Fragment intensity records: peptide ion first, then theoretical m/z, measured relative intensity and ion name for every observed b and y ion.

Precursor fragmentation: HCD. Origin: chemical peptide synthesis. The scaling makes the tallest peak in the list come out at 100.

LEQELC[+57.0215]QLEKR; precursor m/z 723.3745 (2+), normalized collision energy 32
175.119	42	y1
243.134	39	b2
303.214	38	y2
371.193	36	b3
432.257	18	y3
473.761	13	y7^2+
500.235	20	b4
538.282	9	y8^2+
545.341	14	y4
602.311	55	y9^2+
613.319	9	b5
666.832	27	y10^2+
673.399	20	y5
833.430	100	y6
946.514	75	y7
1075.556	64	y8
1203.615	46	y9
1332.658	8	y10

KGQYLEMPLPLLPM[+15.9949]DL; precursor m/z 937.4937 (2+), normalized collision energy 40
132.102	2	y1
186.124	2	b2
247.129	7	y2
314.182	6	b3
394.164	30	y3
477.246	4	b4
491.217	100	y4
579.305	2	b10^2+
590.330	9	b5
604.301	5	y5
719.372	12	b6
814.438	2	y7
850.413	22	b7
947.466	4	b8
1060.550	17	b9
1157.602	1	b10
1270.686	4	b11

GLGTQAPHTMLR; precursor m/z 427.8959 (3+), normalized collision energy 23
171.113	16	b2
175.119	2	y1
228.134	2	b3
329.182	3	b4
377.705	7	y6^2+
413.224	5	y7^2+
419.243	1	y3
477.253	6	y8^2+
520.291	3	y4
527.777	8	y9^2+
528.278	5	b6
556.287	100	y10^2+
657.350	2	y5
754.403	22	y6
825.440	6	y7
953.499	1	y8

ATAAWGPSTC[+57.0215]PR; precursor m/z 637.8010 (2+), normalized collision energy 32
173.092	7	b2
244.129	16	b3
272.172	5	y2
315.166	15	b4
359.171	9	y6^2+
387.682	1	y7^2+
432.202	4	y3
480.721	3	y8^2+
501.246	5	b5
533.250	3	y4
558.267	4	b6
620.282	3	y5
717.335	50	y6
774.356	100	y7
960.436	50	y8
1031.473	13	y9
1102.510	6	y10